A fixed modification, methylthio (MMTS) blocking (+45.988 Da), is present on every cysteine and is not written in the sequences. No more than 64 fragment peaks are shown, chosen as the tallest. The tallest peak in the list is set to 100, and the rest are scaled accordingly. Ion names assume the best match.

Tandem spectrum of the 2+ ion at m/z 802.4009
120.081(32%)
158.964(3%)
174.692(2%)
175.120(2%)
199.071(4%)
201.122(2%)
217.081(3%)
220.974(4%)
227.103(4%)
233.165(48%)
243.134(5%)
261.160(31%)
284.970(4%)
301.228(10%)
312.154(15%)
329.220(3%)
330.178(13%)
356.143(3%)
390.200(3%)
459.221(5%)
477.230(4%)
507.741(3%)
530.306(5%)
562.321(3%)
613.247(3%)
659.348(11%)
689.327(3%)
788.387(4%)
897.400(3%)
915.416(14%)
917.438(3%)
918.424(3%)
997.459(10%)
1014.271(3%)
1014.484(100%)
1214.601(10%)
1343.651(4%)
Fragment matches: y4 (530.306); y5 +E (659.348); y6 +E (788.387); y7 +E (917.438); y7^2 (459.221); y8 +P (1014.484); y8^2 (507.741); y10 +SL (1214.601); y11 +E (1343.651); b2 +FL (261.160); b3 +E (390.200); b4 +S (477.230); y8-17 (997.459); a2 (233.165); internal ES-18 (199.071); internal SL (201.122); internal ES (217.081); internal PE (227.103); internal LE (243.134); internal PEE (356.143); internal PEEEQ (613.247); Imm-F (120.081)
Best candidate: FLESLPEEEQQRV, 0.99
Modifications: none
Precursor error: -1.1 ppm
Share of listed intensity explained: 78%
Taxon: Homo sapiens
Measured neutral mass: 1602.787 Da
Peptide ends: one end was not made by the enzyme

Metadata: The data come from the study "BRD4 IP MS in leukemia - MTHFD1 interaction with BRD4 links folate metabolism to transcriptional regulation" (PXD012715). Origin (species): Homo sapiens. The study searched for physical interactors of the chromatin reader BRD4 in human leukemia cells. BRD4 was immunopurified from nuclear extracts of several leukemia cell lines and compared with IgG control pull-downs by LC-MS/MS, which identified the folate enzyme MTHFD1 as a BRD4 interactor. Conditions of this sample: material: nuclear extract of leukemia cells; treatment: anti-BRD4 pull-down; extract: BRD4 immunopurification, on-bead digest. Protein cleavage by trypsin. The measurements used Q Exactive as the mass spectrometer and HCD for fragmentation.